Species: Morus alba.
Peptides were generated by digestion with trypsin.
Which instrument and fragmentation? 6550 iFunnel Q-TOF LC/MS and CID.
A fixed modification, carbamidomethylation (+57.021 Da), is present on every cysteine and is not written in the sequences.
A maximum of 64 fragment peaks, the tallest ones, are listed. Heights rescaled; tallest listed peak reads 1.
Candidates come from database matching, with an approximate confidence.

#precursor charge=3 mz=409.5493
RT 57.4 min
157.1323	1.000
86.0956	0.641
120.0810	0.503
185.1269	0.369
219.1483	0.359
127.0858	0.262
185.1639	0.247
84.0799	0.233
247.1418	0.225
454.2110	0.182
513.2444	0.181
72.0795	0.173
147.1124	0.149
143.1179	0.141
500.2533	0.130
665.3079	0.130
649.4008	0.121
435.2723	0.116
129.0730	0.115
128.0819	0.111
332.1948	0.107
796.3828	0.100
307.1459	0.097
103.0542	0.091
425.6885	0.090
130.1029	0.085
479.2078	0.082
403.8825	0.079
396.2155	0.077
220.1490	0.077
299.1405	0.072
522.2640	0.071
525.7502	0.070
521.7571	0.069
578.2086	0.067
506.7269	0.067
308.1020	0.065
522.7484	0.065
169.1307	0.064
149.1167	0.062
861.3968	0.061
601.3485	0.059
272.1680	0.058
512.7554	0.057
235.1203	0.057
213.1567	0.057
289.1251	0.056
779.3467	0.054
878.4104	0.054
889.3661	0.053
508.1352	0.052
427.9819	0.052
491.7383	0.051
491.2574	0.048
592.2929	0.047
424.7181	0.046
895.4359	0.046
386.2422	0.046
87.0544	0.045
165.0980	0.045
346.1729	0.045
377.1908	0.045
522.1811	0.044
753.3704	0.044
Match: not identified